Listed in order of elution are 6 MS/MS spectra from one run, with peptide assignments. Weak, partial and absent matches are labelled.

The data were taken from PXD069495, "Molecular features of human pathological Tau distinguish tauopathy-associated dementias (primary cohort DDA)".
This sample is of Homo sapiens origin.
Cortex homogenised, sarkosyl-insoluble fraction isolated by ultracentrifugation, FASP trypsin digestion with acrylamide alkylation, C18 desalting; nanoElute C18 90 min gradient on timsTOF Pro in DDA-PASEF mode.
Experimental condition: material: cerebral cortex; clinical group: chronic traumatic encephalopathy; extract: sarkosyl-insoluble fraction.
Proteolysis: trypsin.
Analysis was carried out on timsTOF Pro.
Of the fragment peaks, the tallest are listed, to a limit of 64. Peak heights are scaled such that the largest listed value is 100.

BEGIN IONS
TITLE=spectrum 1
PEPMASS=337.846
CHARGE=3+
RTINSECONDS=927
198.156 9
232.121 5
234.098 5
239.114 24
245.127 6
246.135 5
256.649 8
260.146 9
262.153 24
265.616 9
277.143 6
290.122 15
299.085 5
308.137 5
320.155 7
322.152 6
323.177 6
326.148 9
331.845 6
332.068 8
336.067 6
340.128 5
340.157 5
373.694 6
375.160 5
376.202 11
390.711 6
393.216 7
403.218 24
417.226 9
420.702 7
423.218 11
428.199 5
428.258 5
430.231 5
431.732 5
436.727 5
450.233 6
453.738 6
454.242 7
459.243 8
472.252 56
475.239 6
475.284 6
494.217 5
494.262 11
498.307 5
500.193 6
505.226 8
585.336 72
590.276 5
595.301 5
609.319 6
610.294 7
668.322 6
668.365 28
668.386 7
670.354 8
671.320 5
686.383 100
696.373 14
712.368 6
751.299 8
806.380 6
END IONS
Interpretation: STHTLD[-18.0106]LSR
Confidence: highly likely
Assignments: 262.153 is y2+ +SR | 472.252 is y4+ +D[-18.0106]L | 585.336 is y5+ +L | 686.383 is y6+ +T | 326.148 is b3+ +STH | 245.127 is y2-NH3+ | 454.242 is y4-H2O+ | 403.218 is y7-H2O++ | 308.137 is b3-H2O+ | 331.845 is precursor-H2O+++ | 239.114 is int(TH)

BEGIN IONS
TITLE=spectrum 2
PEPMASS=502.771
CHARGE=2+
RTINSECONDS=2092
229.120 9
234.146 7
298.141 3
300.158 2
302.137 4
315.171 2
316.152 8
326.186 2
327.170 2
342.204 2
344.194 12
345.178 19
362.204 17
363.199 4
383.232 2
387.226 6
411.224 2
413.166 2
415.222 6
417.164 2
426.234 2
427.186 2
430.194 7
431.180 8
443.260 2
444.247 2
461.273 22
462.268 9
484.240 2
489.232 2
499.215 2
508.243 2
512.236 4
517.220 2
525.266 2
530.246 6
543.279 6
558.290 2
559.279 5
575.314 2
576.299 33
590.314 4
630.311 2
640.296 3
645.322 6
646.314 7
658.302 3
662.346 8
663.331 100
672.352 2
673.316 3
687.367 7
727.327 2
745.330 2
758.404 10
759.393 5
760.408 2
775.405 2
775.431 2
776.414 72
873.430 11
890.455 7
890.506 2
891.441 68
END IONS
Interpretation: LDLSN[+0.9840]VQSK
Confidence: almost certain
Assignments: 234.146 is y2+ +SK | 362.204 is y3+ +Q | 461.273 is y4+ +V | 576.299 is y5+ +N[+0.9840] | 663.331 is y6+ +S | 776.414 is y7+ +L | 891.441 is y8+ +D | 229.120 is b2+ +LD | 342.204 is b3+ +L | 344.194 is y3-H2O+ | 345.178 is y3-NH3+ | 443.260 is y4-H2O+ | 444.247 is y4-NH3+ | 558.290 is y5-H2O+ | 559.279 is y5-NH3+ | 645.322 is y6-H2O+ | 646.314 is y6-NH3+ | 758.404 is y7-H2O+ | 759.393 is y7-NH3+ | 873.430 is y8-H2O+ | 411.224 is b4-H2O+ | 298.141 is int(DLS-H2O) | 302.137 is int(SN[+0.9840]V) | 316.152 is int(DLS) | 415.222 is int(LSN[+0.9840]V) | 430.194 is int(SN[+0.9840]VQ) | 431.180 is int(DLSN[+0.9840])

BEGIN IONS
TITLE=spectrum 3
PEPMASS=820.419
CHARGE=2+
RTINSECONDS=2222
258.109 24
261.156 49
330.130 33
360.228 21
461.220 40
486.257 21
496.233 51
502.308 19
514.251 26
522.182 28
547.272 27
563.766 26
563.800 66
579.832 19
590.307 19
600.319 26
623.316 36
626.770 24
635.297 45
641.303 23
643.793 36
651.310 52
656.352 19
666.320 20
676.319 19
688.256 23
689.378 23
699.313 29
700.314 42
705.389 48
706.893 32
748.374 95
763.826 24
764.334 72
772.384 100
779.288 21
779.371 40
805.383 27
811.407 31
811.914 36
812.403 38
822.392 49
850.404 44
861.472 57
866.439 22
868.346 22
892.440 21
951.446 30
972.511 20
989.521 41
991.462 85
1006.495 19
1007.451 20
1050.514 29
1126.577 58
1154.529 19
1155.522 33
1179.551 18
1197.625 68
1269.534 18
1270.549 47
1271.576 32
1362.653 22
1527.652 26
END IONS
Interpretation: N[+0.9840]DVLAHQATVETVNK
Confidence: almost certain
Assignments: 261.156 is y2+ +NK | 360.228 is y3+ +V | 590.307 is y5+ +ET | 689.378 is y6+ +V | 861.472 is y8+ +AT | 989.521 is y9+ +Q | 1126.577 is y10+ +H | 563.800 is y10++ | 1197.625 is y11+ +A | 705.389 is y13++ +VL | 330.130 is b3+ +N[+0.9840]DV | 514.251 is b5+ +LA | 651.310 is b6+ +H | 779.371 is b7+ +Q | 850.404 is b8+ +A | 951.446 is b9+ +T | 1050.514 is b10+ +V | 1179.551 is b11+ +E | 972.511 is y9-NH3+ | 486.257 is y9-H2O++ | 496.233 is b5-H2O+ | 1362.653 is b13-NH3+ | 623.316 is a6+ | 811.407 is precursor-H2O++ | 811.914 is precursor-NH3++

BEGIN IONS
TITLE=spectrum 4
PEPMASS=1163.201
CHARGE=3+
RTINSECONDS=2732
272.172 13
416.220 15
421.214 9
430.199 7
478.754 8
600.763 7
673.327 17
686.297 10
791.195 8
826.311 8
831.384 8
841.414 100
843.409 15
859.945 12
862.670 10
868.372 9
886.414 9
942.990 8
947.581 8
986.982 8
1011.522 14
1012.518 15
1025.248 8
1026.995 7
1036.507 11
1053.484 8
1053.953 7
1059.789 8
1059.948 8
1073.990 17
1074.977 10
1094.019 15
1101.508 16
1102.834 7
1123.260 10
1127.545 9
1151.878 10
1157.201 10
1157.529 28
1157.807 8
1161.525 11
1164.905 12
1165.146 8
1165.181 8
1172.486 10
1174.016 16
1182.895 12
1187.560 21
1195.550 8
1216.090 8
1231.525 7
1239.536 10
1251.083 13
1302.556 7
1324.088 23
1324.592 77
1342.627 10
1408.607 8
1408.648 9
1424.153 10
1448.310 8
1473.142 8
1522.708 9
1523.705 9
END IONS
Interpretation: VSEEAESQQQWDTSKGEQVSQN[+0.9840]GLPAEQGSPR
Confidence: about even
Assignments: 272.172 is y2+ +PR | 416.220 is y4+ +GS | 673.327 is y6+ +EQ | 841.414 is y8+ +PA | 421.214 is y8++ | 1011.522 is y10+ +GL | 1302.556 is b11+ | 1073.990 is b19++ | 1324.088 is b24++ | 1026.995 is y20-H2O++ | 1157.201 is precursor-H2O+++ | 1157.529 is precursor-NH3+++ | 1012.518 is y10+ iso1

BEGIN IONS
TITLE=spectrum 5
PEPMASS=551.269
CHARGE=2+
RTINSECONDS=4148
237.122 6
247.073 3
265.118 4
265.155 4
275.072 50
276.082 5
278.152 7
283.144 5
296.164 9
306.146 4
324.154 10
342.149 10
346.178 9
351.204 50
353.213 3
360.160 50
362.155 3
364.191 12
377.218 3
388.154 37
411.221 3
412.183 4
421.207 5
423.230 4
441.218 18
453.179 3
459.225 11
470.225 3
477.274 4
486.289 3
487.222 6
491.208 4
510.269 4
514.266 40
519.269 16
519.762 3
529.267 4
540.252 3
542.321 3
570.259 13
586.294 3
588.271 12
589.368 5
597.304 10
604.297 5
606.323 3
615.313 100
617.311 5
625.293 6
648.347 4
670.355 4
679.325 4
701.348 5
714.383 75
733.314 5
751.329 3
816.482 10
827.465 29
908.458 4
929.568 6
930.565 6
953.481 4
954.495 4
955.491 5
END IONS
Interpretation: [+27.9949]-MDLVTYFGK
Confidence: highly likely
Assignments: 351.204 is y3+ +FGK | 514.266 is y4+ +Y | 615.313 is y5+ +T | 714.383 is y6+ +V | 827.465 is y7+ +L | 275.072 is b2+ +[+27.9949]-MD | 388.154 is b3+ +L | 487.222 is b4+ +V | 588.271 is b5+ +T | 751.329 is b6+ +Y | 597.304 is y5-H2O+ | 570.259 is b5-H2O+ | 247.073 is a2+ | 360.160 is a3+ | 459.225 is a4+ | 237.122 is int(TY-CO) | 265.118 is int(TY) | 477.274 is int(LVTY)

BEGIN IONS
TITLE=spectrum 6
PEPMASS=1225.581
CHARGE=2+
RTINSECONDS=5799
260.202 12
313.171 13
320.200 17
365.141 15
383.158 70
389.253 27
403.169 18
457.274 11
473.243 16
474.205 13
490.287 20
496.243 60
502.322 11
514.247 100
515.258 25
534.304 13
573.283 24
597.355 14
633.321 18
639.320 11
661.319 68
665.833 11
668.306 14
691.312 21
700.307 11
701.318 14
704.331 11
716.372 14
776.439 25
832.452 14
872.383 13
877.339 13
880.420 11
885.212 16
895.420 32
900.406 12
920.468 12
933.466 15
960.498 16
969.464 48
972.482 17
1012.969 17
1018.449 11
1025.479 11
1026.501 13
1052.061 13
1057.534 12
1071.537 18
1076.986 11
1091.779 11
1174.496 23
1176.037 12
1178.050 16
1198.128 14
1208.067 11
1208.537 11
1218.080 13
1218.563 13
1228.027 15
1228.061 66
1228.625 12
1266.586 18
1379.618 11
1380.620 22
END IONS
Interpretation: [+27.9949]-DVSALFPDVVNC[+71.0371]MQTDNLELK
Confidence: less likely
Assignments: 502.322 is y4+ | 832.452 is y7+ +TDN | 960.498 is y8+ +Q | 1379.618 is y11+ +NC[+71.0371]M | 895.420 is y15++ | 514.247 is b5+ | 661.319 is b6+ +F | 972.482 is b9+ +PDV | 1071.537 is b10+ +V | 383.158 is b4-H2O+ | 496.243 is b5-H2O+ | 633.321 is a6+